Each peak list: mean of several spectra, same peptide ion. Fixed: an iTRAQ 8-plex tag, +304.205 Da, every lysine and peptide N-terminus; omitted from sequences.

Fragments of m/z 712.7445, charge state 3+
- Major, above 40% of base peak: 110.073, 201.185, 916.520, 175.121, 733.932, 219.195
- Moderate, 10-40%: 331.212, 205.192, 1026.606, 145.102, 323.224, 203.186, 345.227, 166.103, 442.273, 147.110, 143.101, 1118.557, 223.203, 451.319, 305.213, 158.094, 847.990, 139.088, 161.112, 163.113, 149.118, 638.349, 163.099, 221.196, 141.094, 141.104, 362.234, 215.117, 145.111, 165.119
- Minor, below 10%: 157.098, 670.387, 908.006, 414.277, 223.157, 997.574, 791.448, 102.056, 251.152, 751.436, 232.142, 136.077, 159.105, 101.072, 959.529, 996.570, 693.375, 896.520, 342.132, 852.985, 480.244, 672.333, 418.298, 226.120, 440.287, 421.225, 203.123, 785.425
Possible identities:
1) HLDGNIRPQTILELGR [0.99]
Modifications: only the fixed ones | Theoretical neutral mass: 2135.2118 Da | Protein's organism: Escherichia coli | Order taken from the database: G4-N5, I6-R7, P8-E13
Fragment assignments: immonium Q 101.072, immonium E 102.056, immonium H 110.073, y1-NH3+ 158.094, y1+ 175.121, y2-NH3+ 215.117, y2+ 232.142, tag ion 305.213, y3+ 345.227, a1+ 414.277, b5++ 421.225, b1+ 442.273, b3+ 670.387, y13++ 733.932, y14++ 791.448, y15++ 847.990, b13++ 896.520, y9+ 1026.606

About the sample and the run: The sample was prepared from Escherichia coli. The technique used to fragment the peptides was HCD.